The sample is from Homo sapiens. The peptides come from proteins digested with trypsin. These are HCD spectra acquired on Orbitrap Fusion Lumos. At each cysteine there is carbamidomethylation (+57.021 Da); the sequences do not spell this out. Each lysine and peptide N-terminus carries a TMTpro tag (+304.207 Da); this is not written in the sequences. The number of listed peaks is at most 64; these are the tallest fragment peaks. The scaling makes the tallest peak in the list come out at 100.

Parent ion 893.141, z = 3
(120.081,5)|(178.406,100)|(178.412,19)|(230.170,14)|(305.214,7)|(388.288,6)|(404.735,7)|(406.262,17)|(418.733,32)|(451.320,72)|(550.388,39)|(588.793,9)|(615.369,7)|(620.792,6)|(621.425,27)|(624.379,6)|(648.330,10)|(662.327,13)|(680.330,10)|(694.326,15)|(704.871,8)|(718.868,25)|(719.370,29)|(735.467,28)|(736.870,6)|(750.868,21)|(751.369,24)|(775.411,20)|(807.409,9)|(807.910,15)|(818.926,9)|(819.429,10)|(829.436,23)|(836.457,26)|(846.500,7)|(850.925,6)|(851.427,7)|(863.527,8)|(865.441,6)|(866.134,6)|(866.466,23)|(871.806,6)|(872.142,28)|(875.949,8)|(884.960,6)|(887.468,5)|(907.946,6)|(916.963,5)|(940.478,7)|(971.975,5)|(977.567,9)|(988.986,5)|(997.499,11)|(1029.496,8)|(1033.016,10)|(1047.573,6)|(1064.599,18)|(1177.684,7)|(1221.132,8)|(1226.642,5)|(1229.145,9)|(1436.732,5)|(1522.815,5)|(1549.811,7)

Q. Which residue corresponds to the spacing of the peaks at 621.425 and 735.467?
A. It works out to 114.042, which fits asparagine (N) (residue mass 114.043).

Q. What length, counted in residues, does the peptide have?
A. Number of residues: 17.

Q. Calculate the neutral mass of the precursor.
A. 2676.401 Da; that is (m/z − 1.00728) times 3.

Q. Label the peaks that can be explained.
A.
- Imm-F, 120.08
- tag ion, 305.21
- b4++, 418.73
- y1, 451.32
- y2, 550.39
- b7++, 620.79
- y3, 621.43
- b2, 624.38
- b8++, 694.33
- y4, 735.47
- b9++, 750.87
- b9++ M+1, 751.37
- b10++, 807.41
- b10++ M+1, 807.91
- b4-NH3, 819.43
- b4, 836.46
- y5-NH3, 846.50
- b11++, 850.93
- b11++ M+1, 851.43
- y5, 863.53
- parent-CH4SO+++, 871.81
- parent-NH3+++, 887.47
- b12++, 907.95
- b13++, 971.98
- y6, 977.57
- y7-NH3, 1047.57
- y7, 1064.60
- y8, 1177.68
- b9-CH4SO, 1436.73
- b10-CH4SO, 1549.81

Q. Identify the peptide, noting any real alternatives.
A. YRPDM[Oxidation]PCFLLSNQNAVK
ID confidence: 99%

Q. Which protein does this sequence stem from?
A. Disks large-associated protein 5 (DLGAP5, Q15398), residues 123 to 139.

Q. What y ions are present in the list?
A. y1, y2, y3, y4, y5, y6, y7 and y8.

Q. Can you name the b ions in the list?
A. b2, b4, b7, b8, b9, b10, b11, b12 and b13.